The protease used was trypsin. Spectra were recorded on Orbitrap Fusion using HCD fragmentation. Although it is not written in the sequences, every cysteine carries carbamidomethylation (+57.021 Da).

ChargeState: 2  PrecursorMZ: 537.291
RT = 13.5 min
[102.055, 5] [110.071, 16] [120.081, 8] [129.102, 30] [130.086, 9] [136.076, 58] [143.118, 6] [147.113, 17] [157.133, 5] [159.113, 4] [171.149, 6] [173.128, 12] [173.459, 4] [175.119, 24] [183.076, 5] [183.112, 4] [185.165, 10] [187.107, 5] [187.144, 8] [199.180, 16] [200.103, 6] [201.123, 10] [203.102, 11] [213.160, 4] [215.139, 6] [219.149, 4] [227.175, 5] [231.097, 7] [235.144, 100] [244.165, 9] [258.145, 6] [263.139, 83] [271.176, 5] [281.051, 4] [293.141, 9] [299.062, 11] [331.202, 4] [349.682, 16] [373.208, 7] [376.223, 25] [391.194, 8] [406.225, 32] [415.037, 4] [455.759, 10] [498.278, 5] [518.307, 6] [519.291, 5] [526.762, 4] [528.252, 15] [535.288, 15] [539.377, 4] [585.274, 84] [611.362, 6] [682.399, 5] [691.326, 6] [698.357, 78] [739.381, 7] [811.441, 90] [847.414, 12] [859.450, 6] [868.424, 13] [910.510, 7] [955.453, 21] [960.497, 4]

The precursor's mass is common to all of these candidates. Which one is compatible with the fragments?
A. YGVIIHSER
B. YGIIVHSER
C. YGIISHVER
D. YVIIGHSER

The answer is D. Totals of matched b and y ions: 5 for A, 5 for B, 3 for C and 13 for D.

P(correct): 0.85
Also possible: YVILGHSER (prob. 0.10)
What each peak is under the best match: 175.119 is y1, 391.194 is y3, 528.252 is y4, 585.274 is y5, 293.141 is y5++, 698.357 is y6, 349.682 is y6++, 811.441 is y7, 406.225 is y7++, 910.510 is y8, 455.759 is y8++, 263.139 is b2, 376.223 is b3, 235.144 is a2, 185.165 is int(VI-CO), 199.180 is int(II-CO), 213.160 is int(VI), 227.175 is int(II), 102.055 is E immonium, 110.071 is H immonium, 136.076 is Y immonium